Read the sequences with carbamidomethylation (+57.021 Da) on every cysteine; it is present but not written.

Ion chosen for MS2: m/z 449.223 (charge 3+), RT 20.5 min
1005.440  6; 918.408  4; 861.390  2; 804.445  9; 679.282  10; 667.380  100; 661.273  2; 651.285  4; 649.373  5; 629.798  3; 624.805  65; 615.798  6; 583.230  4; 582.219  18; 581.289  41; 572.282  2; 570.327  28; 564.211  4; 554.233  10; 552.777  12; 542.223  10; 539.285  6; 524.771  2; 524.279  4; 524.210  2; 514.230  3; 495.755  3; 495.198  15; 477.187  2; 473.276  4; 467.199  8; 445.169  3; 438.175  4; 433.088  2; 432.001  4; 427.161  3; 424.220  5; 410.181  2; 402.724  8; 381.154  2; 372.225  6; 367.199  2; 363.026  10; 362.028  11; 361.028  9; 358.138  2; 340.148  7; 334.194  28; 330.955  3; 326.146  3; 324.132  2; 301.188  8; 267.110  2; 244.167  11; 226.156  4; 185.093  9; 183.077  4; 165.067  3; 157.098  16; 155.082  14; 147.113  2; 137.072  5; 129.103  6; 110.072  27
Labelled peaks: y1 147.113 | y2 244.167 | y3 301.188 | y4 372.225 | y5 473.276 | y6 570.327 | y7 667.380 | y7++ 334.194 | y8 804.445 | y8++ 402.724 | y10++ 495.755 | y12++ 552.777 | y13++ 581.289 | y14++ 624.805 | b2 185.093 | b7 542.223 | b8 679.282 | b8++ 340.148 | y1-H2O 129.103 | y2-H2O 226.156 | y7-H2O 649.373 | y13-H2O++ 572.282 | y14-H2O++ 615.798 | b7-H2O 524.210 | b8-H2O 661.273 | b12-H2O++ 514.230 | a2 157.098 | a8 651.285 | internal GP 155.082 | internal EH 267.110 | internal GEH 324.132 | internal PPTA 367.199 | internal GGEH 381.154 | internal PPTAG 424.220 | imm(H) 110.072
Call: PSGGGGEHPPTAGPK 99%
Modified residues: none | Formula: C57H88N18O20 | Calculated monoisotopic mass: 1344.6422 Da | Backbone bonds with an ion: 12 of 14 | Protein match: Urea transporter 2 (SLC14A2, Q15849) | Taxon: Homo sapiens

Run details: The biological material was derived from Homo sapiens. Fragmentation technique: HCD.